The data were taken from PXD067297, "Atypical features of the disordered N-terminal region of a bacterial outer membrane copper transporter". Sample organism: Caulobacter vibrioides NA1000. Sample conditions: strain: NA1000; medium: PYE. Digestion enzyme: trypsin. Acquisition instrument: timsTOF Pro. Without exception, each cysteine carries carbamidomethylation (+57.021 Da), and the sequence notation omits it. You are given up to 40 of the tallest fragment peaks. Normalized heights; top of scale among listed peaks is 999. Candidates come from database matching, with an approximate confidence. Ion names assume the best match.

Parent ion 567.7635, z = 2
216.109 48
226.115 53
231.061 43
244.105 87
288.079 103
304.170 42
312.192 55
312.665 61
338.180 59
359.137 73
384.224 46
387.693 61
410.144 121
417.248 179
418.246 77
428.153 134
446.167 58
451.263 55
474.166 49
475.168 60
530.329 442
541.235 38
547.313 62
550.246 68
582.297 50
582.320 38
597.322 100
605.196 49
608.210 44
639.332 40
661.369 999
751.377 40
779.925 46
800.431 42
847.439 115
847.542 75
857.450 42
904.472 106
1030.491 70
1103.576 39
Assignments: y3 +LER (417.248) | y4 +I (530.329) | y5 +M (661.369) | y6 +W (847.439) | y7 +G (904.472) | b2 +DD (231.061) | b3 +G (288.079) | b4 +W (474.166) | b5 +M (605.196) | a4 (446.167) | int. DGW (359.137)
Proposed peptides:
- DDGWMILER [very high, 99%]
PTMs: none; Molecular formula: C49H75N13O16S; Monoisotopic mass: 1133.5175 Da; Error: -4.5 ppm; Bonds covered: 5 of 8; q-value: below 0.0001; Source protein: Bleomycin resistance protein (CCNA_02873, A0A0H3CA71); Organism: Caulobacter vibrioides; Observed mass: 1133.512 Da; Residues whose order the peaks leave open: L7-R9